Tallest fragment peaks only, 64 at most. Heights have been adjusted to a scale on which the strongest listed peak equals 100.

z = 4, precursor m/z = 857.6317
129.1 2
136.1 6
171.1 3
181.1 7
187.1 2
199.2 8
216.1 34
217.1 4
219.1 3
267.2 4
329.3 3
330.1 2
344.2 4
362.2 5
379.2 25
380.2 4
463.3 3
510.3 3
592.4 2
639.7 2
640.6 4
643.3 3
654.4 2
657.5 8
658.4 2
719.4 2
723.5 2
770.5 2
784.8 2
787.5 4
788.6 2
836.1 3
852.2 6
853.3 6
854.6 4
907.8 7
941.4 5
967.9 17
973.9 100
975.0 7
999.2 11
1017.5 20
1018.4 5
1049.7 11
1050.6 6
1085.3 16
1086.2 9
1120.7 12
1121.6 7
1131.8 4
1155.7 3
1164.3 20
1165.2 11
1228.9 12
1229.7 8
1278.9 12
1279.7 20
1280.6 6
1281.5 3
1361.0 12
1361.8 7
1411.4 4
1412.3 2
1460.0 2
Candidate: SQYMPTYTESAATYMEHERDCYIPTVQGR
ID confidence: 0.99
PTMs: none
Molecular formula: C147H219N39O50S3
Monoisotopic mass: 3426.4955 Da
Precursor error: +0.6 ppm
Share of listed intensity explained: 48%
Bond coverage: 15 of 28
Protein match: BCLAF1 and THRAP3 family member 3 (Bclaf3, A2AG58)
Residues: 109-137
Labelled peaks:
b2 216.1
b3 379.2
y20(2+) 1164.3
y26(3+) or b26-18(3+) 1017.5
y25-18(3+) or y25-17(3+) 967.9
y18(2+) or b28(3+) 1085.3
y23(2+) 1361.0
y22(2+) 1278.9
y19(2+) 1120.7
y21(2+) 1228.9
y16(2+) 999.2
y17(2+) 1049.7
b2-17 199.2
y6 657.5
Imm-Y 136.1
y14(2+) 852.2
b3-17 362.2
y24(2+) 1411.4
b3 iso1 380.2
y13(2+) 787.5
y6(2+) 329.3
b4 510.3
y25(2+) 1460.0
y6 iso1 658.4
y7 770.5

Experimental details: Sample: Mus musculus. The sample: strain: TX1072 female embryonic stem cell line or derived clone; material: embryonic stem cell nuclear extract; extract: anti-FLAG immunoprecipitation, on-bead digest. Enzyme: trypsin. Setup: Orbitrap Fusion, HCD. Expect fragment mass errors of up to 0.5 m/z.